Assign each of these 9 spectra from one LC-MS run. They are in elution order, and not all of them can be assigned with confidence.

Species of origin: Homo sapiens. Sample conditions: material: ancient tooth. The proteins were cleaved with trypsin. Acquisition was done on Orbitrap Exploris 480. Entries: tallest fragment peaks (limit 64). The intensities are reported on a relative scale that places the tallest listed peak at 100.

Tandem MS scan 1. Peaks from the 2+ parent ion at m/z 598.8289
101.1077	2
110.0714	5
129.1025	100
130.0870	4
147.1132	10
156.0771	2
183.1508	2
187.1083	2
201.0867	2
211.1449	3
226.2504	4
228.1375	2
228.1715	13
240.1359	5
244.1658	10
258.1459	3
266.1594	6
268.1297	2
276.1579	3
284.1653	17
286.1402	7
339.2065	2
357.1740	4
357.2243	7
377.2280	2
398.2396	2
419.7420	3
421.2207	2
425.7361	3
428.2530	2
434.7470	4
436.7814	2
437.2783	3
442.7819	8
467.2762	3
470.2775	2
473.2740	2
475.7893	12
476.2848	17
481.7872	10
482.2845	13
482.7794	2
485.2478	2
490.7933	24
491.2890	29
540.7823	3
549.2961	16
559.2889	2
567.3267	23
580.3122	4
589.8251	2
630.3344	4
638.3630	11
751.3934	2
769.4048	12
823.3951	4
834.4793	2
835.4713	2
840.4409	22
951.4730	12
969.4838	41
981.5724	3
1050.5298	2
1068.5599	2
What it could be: {"VKEAMAPK[+58.0055]HK": "75%"}
Matched peaks: 147.1132 = y1, 470.2775 = y3, 567.3267 = y4, 638.3630 = y5, 769.4048 = y6, 840.4409 = y7, 969.4838 = y8, 485.2478 = y8(2+), 549.2961 = y9(2+), 228.1715 = b2, 428.2530 = b4, 559.2889 = b5, 630.3344 = b6, 1050.5298 = b9, 129.1025 = y1-18, 130.0870 = y1-17, 266.1594 = y2-18, 951.4730 = y8-18, 540.7823 = y9-17(2+), 211.1449 = b2-17, 339.2065 = b3-18, 589.8251 = p-18(2+), 421.2207 = PK[+58.0055]H internal, 101.1077 = immonium K, 110.0714 = immonium H

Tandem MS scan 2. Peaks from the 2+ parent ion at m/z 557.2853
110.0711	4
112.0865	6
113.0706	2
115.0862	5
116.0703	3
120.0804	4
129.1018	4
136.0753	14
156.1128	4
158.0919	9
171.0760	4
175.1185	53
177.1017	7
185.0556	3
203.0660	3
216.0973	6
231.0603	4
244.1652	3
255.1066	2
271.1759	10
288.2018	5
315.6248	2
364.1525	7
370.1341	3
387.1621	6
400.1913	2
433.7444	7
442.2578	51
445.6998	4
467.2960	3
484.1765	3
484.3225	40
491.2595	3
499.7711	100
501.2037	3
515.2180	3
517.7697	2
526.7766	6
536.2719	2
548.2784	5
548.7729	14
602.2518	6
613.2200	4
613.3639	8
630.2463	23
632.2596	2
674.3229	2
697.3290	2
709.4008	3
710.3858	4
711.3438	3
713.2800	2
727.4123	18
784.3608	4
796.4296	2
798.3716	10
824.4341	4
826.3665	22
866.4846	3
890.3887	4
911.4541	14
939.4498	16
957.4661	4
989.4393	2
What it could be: {"DDRNEPVLR": "99%"}
Explained intensity: 81%
Peptide ends: one end was not made by the enzyme
Matched peaks: 175.1185 = y1, 288.2018 = y2, 484.3225 = y4, 613.3639 = y5, 727.4123 = y6, 442.2578 = y7(2+), 499.7711 = y8(2+), 231.0603 = b2, 387.1621 = b3, 501.2037 = b4, 630.2463 = b5, 315.6248 = b5(2+), 364.1525 = b6(2+), 826.3665 = b7, 939.4498 = b8, 158.0919 = y1-17, 271.1759 = y2-17, 467.2960 = y4-17, 709.4008 = y6-18, 710.3858 = y6-17, 866.4846 = y7-17, 433.7444 = y7-17(2+), 491.2595 = y8-17(2+), 370.1341 = b3-17, 484.1765 = b4-17, 613.2200 = b5-17, 203.0660 = a2, 602.2518 = a5, 798.3716 = a7, 911.4541 = a8, 548.2784 = p-18(2+), 548.7729 = p-17(2+), 400.1913 = RNE internal, 515.2180 = DRNE internal, 112.0865 = immonium R-17

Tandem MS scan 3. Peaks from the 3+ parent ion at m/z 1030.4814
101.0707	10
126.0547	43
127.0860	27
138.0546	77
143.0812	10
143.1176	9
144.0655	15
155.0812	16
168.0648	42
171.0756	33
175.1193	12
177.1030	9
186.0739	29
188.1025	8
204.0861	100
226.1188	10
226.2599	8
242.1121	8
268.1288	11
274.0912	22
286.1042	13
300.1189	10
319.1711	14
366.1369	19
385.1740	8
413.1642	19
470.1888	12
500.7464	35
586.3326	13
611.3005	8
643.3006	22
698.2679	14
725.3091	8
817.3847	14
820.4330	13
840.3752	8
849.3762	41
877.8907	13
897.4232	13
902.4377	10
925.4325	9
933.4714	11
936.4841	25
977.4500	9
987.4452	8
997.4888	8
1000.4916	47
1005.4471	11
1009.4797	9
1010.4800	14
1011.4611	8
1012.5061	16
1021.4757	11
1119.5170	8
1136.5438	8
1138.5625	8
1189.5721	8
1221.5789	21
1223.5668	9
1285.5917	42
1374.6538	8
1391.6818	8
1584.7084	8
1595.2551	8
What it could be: {"GPQGLQGQQGGAGPTGPPGEPGDPGPMGPIGS[+79.9663]R with an M+1 precursor": "15%", "GPQGLQGQQGGAGPT[+79.9663]GPPGEPGDPGPMGPIGSR with an M+1 precursor": "10%"}
Matched peaks for the leading candidate: 175.1193 = y1, 849.3762 = y17(2+), 877.8907 = y18(2+), 1005.4471 = y21(2+), 155.0812 = b2, 1136.5438 = b13, 1391.6818 = b16, 840.3752 = y17-18(2+), 933.4714 = b10-18, 1119.5170 = b13-17, 1374.6538 = b16-17, 127.0860 = a2, 997.4888 = p-98(3+), 101.0707 = immonium Q

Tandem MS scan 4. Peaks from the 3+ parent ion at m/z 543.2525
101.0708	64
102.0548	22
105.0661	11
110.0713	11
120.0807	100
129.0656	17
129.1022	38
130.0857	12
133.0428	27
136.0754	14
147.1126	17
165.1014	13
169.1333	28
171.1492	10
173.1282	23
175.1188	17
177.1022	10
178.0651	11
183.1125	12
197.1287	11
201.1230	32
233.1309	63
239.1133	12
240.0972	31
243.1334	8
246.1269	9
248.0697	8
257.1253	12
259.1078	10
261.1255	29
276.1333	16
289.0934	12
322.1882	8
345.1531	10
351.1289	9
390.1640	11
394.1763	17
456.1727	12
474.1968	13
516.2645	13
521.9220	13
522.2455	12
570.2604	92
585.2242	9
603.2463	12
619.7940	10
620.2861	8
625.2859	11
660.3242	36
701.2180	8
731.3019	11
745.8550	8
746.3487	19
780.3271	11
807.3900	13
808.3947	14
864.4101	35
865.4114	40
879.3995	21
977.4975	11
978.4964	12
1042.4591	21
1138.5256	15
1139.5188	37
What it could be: {"M[+15.9949]LEVPYVDRN[+0.9840]SC[+57.0215]K": "98%"}
Explained intensity: 39%
Matched peaks: 147.1126 = y1, 394.1763 = y3, 780.3271 = y6, 879.3995 = y7, 1042.4591 = y8, 1139.5188 = y9, 570.2604 = y9(2+), 619.7940 = y10(2+), 261.1255 = b2, 390.1640 = b3, 129.1022 = y1-18, 130.0857 = y1-17, 197.1287 = b2-64, 233.1309 = a2, 521.9220 = p-64(3+), 474.1968 = DRN[+0.9840]S internal, 746.3487 = PYVDRN[+0.9840] internal, 102.0548 = immonium E, 133.0428 = immonium C(cam), 136.0754 = immonium Y

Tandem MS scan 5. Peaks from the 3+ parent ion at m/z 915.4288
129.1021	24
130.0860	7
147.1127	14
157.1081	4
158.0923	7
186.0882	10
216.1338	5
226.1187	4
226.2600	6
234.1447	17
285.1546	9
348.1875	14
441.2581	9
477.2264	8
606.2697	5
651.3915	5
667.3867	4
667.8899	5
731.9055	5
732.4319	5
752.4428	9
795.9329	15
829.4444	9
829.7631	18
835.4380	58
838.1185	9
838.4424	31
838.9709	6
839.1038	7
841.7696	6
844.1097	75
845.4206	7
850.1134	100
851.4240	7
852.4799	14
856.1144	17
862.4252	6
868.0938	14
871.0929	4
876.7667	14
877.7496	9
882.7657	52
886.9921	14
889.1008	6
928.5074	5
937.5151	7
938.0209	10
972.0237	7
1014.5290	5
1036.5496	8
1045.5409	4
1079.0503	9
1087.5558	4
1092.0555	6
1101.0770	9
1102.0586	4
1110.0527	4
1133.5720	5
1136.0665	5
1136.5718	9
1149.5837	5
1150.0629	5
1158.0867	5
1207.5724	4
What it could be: {"RNAVPITPTLNREQLS[+79.9663]TS[+79.9663]EENSK": "85%", "RNAVPITPTLNREQLS[+79.9663]T[+79.9663]SEENSK": "10%", "RNAVPITPTLNREQLST[+79.9663]S[+79.9663]EENSK": "5%"}
Explained intensity: 32%
Matched peaks for the leading candidate: 147.1127 = y1, 234.1447 = y2, 348.1875 = y3, 477.2264 = y4, 606.2697 = y5, 441.2581 = b4, 651.3915 = b6, 752.4428 = b7, 667.3867 = b12(2+), 731.9055 = b13(2+), 795.9329 = b14(2+), 852.4799 = b15(2+), 129.1021 = y1-18, 130.0860 = y1-17, 216.1338 = y2-18, 886.9921 = b16-98(2+), 937.5151 = b17-98(2+), 1150.0629 = b20-98(2+), 882.7657 = p-98(3+), 285.1546 = NAV internal, 667.8899 = b12(2+) M+1, 938.0209 = b17-98(2+) M+1

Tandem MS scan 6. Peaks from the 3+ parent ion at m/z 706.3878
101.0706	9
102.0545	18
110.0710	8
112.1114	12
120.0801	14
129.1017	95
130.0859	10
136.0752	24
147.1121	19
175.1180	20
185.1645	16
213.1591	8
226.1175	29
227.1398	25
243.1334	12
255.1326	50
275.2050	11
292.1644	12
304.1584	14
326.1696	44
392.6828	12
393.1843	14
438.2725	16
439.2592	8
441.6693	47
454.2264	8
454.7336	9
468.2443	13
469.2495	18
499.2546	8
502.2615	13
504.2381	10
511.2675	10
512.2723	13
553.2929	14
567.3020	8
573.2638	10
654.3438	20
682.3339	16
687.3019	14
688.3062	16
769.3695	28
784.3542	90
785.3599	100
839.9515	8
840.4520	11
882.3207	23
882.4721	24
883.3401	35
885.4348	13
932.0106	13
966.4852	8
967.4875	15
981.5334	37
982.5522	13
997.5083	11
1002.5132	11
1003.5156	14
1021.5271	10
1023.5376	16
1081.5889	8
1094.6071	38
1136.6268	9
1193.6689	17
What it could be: {"[+26.0157]-IDALNENKVLVLDTDYKK": "85%"}
Explained intensity: 47%
Matched peaks: 147.1121 = y1, 275.2050 = y2, 438.2725 = y3, 654.3438 = y5, 769.3695 = y6, 882.4721 = y7, 981.5334 = y8, 1094.6071 = y9, 1193.6689 = y10, 839.9515 = y14(2+), 932.0106 = y16(2+), 255.1326 = b2, 326.1696 = b3, 439.2592 = b4, 553.2929 = b5, 682.3339 = b6, 1023.5376 = b9, 512.2723 = b9(2+), 1136.6268 = b10, 840.4520 = b15(2+), 129.1017 = y1-18, 130.0859 = y1-17, 454.2264 = b8-17(2+), 112.1114 = a1, 227.1398 = a2, 102.0545 = immonium E, 136.0752 = immonium Y

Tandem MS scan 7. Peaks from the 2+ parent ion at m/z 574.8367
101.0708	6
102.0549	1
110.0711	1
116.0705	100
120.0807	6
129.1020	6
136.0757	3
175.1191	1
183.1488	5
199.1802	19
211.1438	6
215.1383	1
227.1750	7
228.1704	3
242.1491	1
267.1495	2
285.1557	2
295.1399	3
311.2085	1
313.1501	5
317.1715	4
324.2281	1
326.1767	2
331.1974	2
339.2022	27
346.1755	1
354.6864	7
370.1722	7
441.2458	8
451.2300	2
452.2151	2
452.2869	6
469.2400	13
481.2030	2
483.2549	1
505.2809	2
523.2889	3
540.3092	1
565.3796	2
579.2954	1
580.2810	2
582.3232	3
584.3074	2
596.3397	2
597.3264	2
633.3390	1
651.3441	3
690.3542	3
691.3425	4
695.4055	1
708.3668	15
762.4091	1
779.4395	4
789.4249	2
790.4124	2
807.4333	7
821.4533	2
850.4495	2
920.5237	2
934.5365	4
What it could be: {"LIPLQPSQGVP": "30%", "KQLATK[+162.0528]AAR": "10%"}
Matched peaks for the leading candidate: 116.0705 = y1, 215.1383 = y2, 584.3074 = y6, 227.1750 = b2, 324.2281 = b3, 934.5365 = b9, 469.2400 = y5-18, 807.4333 = y8-18, 199.1802 = a2, 183.1488 = IP-28 internal, 211.1438 = IP internal, 242.1491 = LQ internal, 285.1557 = QGV internal, 295.1399 = QPS-18 internal, 313.1501 = QPS internal, 339.2022 = PLQ internal, 370.1722 = PSQG internal, 452.2869 = IPLQ internal, 523.2889 = PLQPS internal, 651.3441 = PLQPSQ internal, 101.0708 = immonium Q

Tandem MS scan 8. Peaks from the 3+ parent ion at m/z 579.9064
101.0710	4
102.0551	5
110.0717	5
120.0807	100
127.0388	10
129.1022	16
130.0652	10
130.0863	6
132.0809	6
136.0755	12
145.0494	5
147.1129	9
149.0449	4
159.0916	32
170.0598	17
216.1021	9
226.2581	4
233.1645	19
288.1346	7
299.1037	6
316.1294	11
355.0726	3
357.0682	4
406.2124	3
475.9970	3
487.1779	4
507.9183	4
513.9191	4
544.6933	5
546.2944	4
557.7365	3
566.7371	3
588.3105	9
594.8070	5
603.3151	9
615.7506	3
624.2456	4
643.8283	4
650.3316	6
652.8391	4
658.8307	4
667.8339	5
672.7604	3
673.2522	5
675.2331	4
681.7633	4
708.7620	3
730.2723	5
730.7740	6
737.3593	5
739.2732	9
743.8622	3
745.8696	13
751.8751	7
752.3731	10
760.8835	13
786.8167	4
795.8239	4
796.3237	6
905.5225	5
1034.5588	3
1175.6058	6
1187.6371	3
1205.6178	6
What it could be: {"FLDDDLTDDIMC[+57.0215]VK, carrying a calcium ion in place of two protons (+37.947 Da) at an undetermined site": "90%"}
Matched peaks: 147.1129 = y1, 406.2124 = y3, 650.3316 = y5, 566.7371 = y9(2+), 624.2456 = y10(2+), 681.7633 = y11(2+), 739.2732 = y12(2+), 795.8239 = y13(2+), 129.1022 = y1-18, 130.0863 = y1-17, 557.7365 = y9-18(2+), 615.7506 = y10-17(2+), 672.7604 = y11-18(2+), 673.2522 = y11-17(2+), 730.2723 = y12-18(2+), 730.7740 = y12-17(2+), 786.8167 = y13-18(2+), 233.1645 = a2, 120.0807 = immonium F, 796.3237 = y13(2+) M+1

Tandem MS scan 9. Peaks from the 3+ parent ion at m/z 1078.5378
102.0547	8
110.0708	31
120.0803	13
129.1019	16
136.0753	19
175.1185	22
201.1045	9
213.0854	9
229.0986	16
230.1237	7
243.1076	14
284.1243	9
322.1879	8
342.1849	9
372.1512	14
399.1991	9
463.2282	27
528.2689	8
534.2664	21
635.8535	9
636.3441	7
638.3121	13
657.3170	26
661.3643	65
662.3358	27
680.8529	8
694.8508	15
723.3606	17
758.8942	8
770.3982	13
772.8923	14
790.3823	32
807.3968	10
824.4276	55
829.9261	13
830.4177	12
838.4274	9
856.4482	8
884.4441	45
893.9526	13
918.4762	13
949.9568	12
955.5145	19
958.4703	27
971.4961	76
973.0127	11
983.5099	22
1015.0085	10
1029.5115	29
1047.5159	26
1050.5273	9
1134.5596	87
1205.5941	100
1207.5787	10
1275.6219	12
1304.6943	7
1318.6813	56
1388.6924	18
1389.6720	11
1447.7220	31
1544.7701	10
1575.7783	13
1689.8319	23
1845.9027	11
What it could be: {"[+26.0157]-EGIHAQQKEPMIGVNQELAYFYPELFR": "80%"}
Matched peaks: 175.1185 = y1, 322.1879 = y2, 661.3643 = y5, 824.4276 = y6, 971.4961 = y7, 1134.5596 = y8, 1205.5941 = y9, 1318.6813 = y10, 1447.7220 = y11, 1575.7783 = y12, 1689.8319 = y13, 1845.9027 = y15, 213.0854 = b2, 463.2282 = b4, 534.2664 = b5, 790.3823 = b7, 918.4762 = b8, 1047.5159 = b9, 1275.6219 = b11, 638.3121 = b11(2+), 1388.6924 = b12, 694.8508 = b12(2+), 723.3606 = b13(2+), 1544.7701 = b14, 772.8923 = b14(2+), 829.9261 = b15(2+), 893.9526 = b16(2+), 958.4703 = b17(2+), 1015.0085 = b18(2+), 1050.5273 = b19(2+), 807.3968 = y6-17, 1029.5115 = b9-18, 949.9568 = b17-17(2+), 201.1045 = PM-28 internal, 229.0986 = PM internal, 243.1076 = NQ internal, 342.1849 = PMI internal, 372.1512 = NQE internal, 399.1991 = GVNQ internal, 102.0547 = immonium E, 110.0708 = immonium H, 120.0803 = immonium F, 136.0753 = immonium Y